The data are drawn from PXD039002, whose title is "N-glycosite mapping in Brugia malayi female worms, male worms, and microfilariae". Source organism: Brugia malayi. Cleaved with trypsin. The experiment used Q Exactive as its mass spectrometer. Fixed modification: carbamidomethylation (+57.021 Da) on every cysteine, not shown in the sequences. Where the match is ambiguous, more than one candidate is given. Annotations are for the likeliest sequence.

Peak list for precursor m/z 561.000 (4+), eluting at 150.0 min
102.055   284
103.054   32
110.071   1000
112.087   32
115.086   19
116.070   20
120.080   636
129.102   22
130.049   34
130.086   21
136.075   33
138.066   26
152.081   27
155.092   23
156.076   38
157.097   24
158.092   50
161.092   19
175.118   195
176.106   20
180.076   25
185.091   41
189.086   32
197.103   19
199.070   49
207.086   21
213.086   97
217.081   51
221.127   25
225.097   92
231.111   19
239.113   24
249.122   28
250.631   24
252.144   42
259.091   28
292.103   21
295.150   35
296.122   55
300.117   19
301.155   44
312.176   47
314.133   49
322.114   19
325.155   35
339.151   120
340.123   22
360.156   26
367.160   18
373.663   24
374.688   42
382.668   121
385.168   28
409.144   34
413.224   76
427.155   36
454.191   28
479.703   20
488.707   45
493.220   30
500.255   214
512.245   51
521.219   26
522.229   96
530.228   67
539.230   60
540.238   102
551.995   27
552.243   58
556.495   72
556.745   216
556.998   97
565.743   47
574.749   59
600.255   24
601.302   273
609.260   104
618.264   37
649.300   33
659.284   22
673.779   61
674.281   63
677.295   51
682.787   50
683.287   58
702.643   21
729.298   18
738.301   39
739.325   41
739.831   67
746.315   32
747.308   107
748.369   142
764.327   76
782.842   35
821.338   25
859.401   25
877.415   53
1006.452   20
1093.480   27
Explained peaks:
* 102.055 = imm. E
* 110.071 = imm. H
* 112.087 = imm. R-NH3
* 120.080 = imm. F
* 157.097 = int SP-CO
* 158.092 = y1-NH3+
* 161.092 = int TS-CO
* 175.118 = y1+
* 185.091 = int SP
* 189.086 = int TS
* 197.103 = a2+
* 199.070 = int DT-H2O
* 207.086 = b2-H2O+
* 213.086 = int PD
* 217.081 = int DT
* 221.127 = int FT-CO
* 225.097 = b2+
* 231.111 = int FT-H2O
* 239.113 = int TH
* 249.122 = int FT
* 250.631 = y4++
* 259.091 = int EE
* 295.150 = y2-NH3+
* 296.122 = int PDT-H2O
* 300.117 = int SPD
* 301.155 = y5++
* 312.176 = y2+
* 314.133 = int PDT
* 322.114 = b3-H2O+
* 339.151 = b6++
* 340.123 = b3+
* 373.663 = b7-H2O++
* 374.688 = y6++
* 382.668 = b7++
* 385.168 = int PDTA
* 409.144 = b4-H2O+
* 413.224 = y3+
* 427.155 = b4+
* 479.703 = b9-H2O++
* 488.707 = b9++
* 493.220 = y13+++
* 500.255 = y4+
* 512.245 = a5+
* 522.229 = y14+++
* 530.228 = b10-H2O++
* 539.230 = b10++
* 540.238 = b5+
* 556.495 = prec-H2O++++
* 556.745 = prec-NH3++++
* 556.998 = prec-NH3++++ iso1
* 565.743 = b11-H2O++
* 574.749 = b11++
* 601.302 = y5+
* 609.260 = b12-H2O++
* 618.264 = b12++
* 649.300 = a6+
* 659.284 = b6-H2O+
* 673.779 = b13-H2O++
* 674.281 = b13-H2O++ iso1
* 677.295 = b6+
* 682.787 = b13++
* 683.287 = b13++ iso1
* 738.301 = b14-H2O++
* 739.325 = y13++
* 739.831 = y13++ iso1
* 746.315 = b7-H2O+
* 747.308 = b14++
* 748.369 = y6+
* 764.327 = b7+
* 782.842 = y14++
* 859.401 = y7-H2O+
* 877.415 = y7+
* 1006.452 = y8+
* 1093.480 = y9+
Top hit: HSDSLHSPDTASEEFTSTHR
Reliability: 0.99
Competing matches: none in contention
Modified residues: none
Chemical formula: C92H137N29O37
Theoretical neutral mass: 2239.9730 Da
Intensity explained: 90%
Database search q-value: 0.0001
Protein's organism: Brugia malayi
Precursor neutral mass: 2239.971 Da